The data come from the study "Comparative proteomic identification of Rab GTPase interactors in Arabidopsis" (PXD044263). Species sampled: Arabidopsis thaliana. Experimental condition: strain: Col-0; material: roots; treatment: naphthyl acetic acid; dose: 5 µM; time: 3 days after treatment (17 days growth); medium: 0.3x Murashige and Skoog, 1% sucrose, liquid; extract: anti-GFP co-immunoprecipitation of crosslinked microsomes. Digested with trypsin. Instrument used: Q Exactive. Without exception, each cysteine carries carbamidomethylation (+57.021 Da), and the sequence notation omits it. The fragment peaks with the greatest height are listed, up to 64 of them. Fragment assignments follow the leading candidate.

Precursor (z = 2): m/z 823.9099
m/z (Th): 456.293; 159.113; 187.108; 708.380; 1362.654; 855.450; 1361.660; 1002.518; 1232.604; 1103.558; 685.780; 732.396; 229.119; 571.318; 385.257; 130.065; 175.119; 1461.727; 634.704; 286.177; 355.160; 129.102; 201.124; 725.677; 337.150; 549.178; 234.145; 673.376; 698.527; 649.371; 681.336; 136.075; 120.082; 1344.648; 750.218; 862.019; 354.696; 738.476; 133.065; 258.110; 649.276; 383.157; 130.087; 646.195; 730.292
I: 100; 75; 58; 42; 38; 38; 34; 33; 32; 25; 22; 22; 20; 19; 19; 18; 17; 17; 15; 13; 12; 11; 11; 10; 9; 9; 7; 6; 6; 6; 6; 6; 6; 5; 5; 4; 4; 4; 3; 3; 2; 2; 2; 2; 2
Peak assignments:
m/z 120.082: imm F
m/z 159.113: a2
m/z 175.119: y1
m/z 187.108: b2
m/z 201.124: internal VE-28
m/z 229.119: internal VE
m/z 286.177: b3
m/z 385.257: y3
m/z 456.293: y4
m/z 571.318: y5
m/z 681.336: y11(2+)
m/z 708.380: y6
m/z 855.450: y7
m/z 1002.518: y8
m/z 1103.558: y9
m/z 1232.604: y10
m/z 1361.660: y11
m/z 1362.654: y11+i
Ranking:
1. SVVEETFFHDAPLR (prob. 99%)
Mods: none
Mass error: -2.9 ppm
Intensity explained: 73%
Backbone bonds with an ion: 11 of 13
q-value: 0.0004
Measured neutral mass: 1645.805 Da
Order taken from the database: S1-V2, P12-L13